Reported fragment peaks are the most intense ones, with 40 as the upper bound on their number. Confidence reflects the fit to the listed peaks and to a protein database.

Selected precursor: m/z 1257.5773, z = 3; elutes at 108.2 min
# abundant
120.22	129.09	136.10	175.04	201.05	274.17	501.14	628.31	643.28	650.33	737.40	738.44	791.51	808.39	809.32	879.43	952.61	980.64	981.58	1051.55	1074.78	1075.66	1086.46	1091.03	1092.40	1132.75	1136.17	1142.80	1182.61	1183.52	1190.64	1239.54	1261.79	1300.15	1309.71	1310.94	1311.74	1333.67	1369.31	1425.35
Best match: EMFSQLADLDDELDGMGAIGRDTDSLQSQIEDVR with an M+1 precursor
Reliability: 0.20
Alternatives: EMFSQLADLDDELDGMGAIGRDTDSLQ[+0.9840]SQIEDVR (0.15); EMFSQLADLDDELDGMGAIGRDTDSLQSQ[+0.9840]IEDVR (0.15)
Neutral mass: 3769.710 Da (M+1 peak)
Explained peaks (first sequence):
- y18++, 980.64
- y20++, 1074.78
- y2, 274.17
- b22++, 1190.64
- imm(F), 120.22
- y1, 175.04

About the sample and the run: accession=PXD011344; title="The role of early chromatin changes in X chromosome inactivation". Source species: Mus musculus. Sample details: strain: TX1072 female embryonic stem cell line or derived clone; material: embryonic stem cell nuclear extract; extract: anti-FLAG immunoprecipitation, on-bead digest. Protease: trypsin. Spectra were acquired by HCD fragmentation; the instrument was Orbitrap Fusion. MS2 resolution: low (0.5 m/z tolerance).